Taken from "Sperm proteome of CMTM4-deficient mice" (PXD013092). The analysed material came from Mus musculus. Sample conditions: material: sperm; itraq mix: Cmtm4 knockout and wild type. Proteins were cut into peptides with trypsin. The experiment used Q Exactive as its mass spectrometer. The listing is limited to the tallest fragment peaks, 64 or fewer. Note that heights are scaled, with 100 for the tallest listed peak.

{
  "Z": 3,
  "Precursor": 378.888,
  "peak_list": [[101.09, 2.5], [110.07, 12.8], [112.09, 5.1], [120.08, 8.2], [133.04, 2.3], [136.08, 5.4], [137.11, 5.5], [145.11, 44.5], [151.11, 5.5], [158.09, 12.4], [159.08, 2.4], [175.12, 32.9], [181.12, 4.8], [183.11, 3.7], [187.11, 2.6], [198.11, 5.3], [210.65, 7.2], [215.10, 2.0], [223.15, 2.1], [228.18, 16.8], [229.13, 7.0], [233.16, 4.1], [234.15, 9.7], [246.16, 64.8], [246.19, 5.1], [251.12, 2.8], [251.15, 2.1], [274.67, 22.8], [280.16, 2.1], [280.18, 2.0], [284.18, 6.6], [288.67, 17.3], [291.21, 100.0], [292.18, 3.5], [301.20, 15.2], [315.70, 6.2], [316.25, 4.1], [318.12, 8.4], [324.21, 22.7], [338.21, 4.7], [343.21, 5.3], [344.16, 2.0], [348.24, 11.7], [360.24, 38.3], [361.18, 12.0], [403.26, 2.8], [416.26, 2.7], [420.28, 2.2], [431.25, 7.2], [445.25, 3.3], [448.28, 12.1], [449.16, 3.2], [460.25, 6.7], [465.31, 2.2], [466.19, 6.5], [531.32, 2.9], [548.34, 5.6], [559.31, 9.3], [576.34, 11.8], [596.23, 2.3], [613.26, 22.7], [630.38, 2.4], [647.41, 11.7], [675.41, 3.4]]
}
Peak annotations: {"y1 +R": 175.12, "y2 +A": 246.16, "y3 +D": 361.18, "y4 +V": 460.25, "b1^2 +[+144.1021]-R": 151.11, "b2 +F": 448.28, "b3 +Q": 576.34, "b3^2": 288.67, "b4 +V": 675.41, "b4^2": 338.21, "b6^2 +VD": 445.25, "y1-NH3": 158.09, "y2-NH3": 229.13, "y3-NH3": 344.16, "b2-NH3": 431.25, "a2": 420.28, "a3": 548.34, "a4": 647.41, "imm. R-NH3": 112.09, "imm. F": 120.08, "whole tag": 145.11}
First choice: [+144.1021]-RFQVVDAR
Match confidence: 0.99
Modified residues: an iTRAQ 4-plex tag on the N-terminus; Chemical formula: C47[13C]3H83N16[15N]O13; Monoisotopic mass: 1133.6427 Da; Intensity explained: 41%; Bond coverage: 7 of 7; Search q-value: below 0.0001; Organism: Mus musculus; Neutral mass: 1133.642 Da